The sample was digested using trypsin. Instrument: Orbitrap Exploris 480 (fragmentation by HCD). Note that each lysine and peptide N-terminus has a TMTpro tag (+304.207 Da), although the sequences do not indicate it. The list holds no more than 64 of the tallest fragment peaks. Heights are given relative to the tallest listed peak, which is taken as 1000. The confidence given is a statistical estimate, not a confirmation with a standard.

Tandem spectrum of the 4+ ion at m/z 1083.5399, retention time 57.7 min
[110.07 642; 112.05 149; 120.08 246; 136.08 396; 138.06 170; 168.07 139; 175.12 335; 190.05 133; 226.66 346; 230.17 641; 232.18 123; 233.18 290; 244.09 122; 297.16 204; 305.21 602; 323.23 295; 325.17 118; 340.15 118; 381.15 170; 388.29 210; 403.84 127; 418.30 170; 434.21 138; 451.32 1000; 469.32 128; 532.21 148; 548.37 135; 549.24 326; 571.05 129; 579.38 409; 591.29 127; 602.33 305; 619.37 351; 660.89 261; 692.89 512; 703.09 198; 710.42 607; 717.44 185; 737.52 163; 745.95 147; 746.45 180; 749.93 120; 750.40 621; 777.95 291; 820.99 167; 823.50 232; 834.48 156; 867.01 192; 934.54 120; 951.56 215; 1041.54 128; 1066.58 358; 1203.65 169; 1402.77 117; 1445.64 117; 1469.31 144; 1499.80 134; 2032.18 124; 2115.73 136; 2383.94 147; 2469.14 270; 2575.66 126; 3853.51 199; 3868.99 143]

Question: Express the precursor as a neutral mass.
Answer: That works out to 4330.130 Da: (m/z − 1.00728) × 4.

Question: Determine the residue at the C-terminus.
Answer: Residue: lysine (K).

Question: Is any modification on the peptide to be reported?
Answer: Yes, the peptide has oxidation on M7.

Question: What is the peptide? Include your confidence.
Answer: KVTGNEM[+15.9949]LGLEEGDLEDDFDPAQHDQLMQK (high)

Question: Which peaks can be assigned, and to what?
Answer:
- y(1)+, 451.32
- y(2)+, 579.38
- y(3)+, 710.42
- y(4)+, 823.50
- y(5)+, 951.56
- y(6)+, 1066.58
- y(7)+, 1203.65
- y(7)++, 602.33
- y(10)+, 1499.80
- y(10)++, 750.40
- b(1)+, 737.52
- b(3)++, 469.32
- b(6)++, 619.37
- b(7)++, 692.89
- b(9)++, 777.95
- b(10)++, 834.48
- y(5)-NH3+, 934.54
- internal NE, 244.09
- internal PAQ, 297.16
- internal QHD, 381.15
- internal PAQH, 434.21
- internal PAQHD, 549.24
- Imm-H, 110.07
- Imm-F, 120.08
- intact tag, 305.21

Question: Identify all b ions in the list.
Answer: b1, b3, b6, b7, b9 and b10.